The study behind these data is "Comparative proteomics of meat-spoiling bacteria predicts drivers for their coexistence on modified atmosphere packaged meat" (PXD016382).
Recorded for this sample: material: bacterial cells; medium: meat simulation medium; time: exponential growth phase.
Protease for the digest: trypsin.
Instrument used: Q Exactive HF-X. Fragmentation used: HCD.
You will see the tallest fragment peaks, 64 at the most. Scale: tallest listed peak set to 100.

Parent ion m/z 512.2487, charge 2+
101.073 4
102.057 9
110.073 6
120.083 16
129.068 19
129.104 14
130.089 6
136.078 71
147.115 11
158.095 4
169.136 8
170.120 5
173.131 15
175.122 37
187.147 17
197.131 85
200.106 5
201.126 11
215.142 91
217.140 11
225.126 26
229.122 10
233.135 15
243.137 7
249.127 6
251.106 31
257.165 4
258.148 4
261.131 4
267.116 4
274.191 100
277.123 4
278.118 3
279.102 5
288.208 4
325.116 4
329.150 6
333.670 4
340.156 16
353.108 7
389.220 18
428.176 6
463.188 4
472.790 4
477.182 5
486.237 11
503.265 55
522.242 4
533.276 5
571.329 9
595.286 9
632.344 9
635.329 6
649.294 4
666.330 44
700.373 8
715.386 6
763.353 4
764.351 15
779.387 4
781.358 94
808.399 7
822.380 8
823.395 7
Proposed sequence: EIDYNDVR (almost certain)
PTMs: none
Mass error: +15.6 ppm
Bonds covered: 6 of 7
Source protein: Serine hydroxymethyltransferase (glyA, A0A1D2KDI9)
Position in protein: 149-156
Organism: Brochothrix thermosphacta
Precursor neutral mass: 1022.483 Da
Order not fixed by the main ion series: E1-I2
Annotated peaks: 102.06 [a(1)]; 136.08 [Y immonium]; 158.10 [y(1)-NH3]; 175.12 [y(1)]; 201.13 [int ID-CO]; 215.14 [a(2)]; 225.13 [b(2)-H2O]; 229.12 [int ID]; 243.14 [b(2)]; 251.11 [int DY-CO]; 257.17 [y(2)-NH3]; 274.19 [y(2)]; 278.12 [int YN]; 279.10 [int DY]; 329.15 [int NDV]; 333.67 [y(5) 2+]; 340.16 [b(3)-H2O]; 389.22 [y(3)]; 486.24 [y(4)-NH3]; 503.27 [y(4)]; 666.33 [y(5)]; 763.35 [y(6)-H2O]; 781.36 [y(6)]